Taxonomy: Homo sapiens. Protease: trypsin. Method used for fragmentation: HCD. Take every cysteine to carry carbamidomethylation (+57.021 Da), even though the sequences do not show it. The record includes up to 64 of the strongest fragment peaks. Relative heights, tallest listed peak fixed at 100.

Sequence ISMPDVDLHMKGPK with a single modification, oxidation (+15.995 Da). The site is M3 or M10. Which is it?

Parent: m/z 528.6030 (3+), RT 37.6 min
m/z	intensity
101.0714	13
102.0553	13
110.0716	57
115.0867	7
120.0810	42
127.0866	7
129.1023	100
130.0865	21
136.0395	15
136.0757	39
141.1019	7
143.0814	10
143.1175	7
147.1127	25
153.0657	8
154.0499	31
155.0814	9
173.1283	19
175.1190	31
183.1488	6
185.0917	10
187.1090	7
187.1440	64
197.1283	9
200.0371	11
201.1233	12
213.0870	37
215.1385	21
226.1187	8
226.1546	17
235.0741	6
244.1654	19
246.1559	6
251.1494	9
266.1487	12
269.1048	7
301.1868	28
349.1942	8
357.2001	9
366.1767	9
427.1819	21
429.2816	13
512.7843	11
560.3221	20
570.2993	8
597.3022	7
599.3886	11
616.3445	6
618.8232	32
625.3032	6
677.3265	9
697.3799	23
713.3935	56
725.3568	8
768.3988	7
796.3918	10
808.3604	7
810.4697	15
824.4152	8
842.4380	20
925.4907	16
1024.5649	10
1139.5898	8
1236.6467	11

Putting the modification on M3 matches y5 at 560.3221, y11^2 at 618.8232 and y6 at 697.3799; putting it on M10 does not. ISM(ox)PDVDLHMKGPK, with M3 as the site.

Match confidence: confident, 99%
Annotation:
- immonium H, 110.0716
- y1-H2O, 129.1023
- y1-NH3, 130.0865
- y1, 147.1127
- a2, 173.1283
- b2, 201.1233
- y2-H2O, 226.1546
- y2, 244.1654
- y3, 301.1868
- y6^2, 349.1942
- DLH internal, 366.1767
- PDVD internal, 427.1819
- y4, 429.2816
- y9^2, 512.7843
- y5, 560.3221
- y10^2, 570.2993
- y11^2, 618.8232
- PDVDLH internal, 677.3265
- y6, 697.3799
- y7, 810.4697
- y8, 925.4907
- y9, 1024.5649
- y10, 1139.5898
- y11, 1236.6467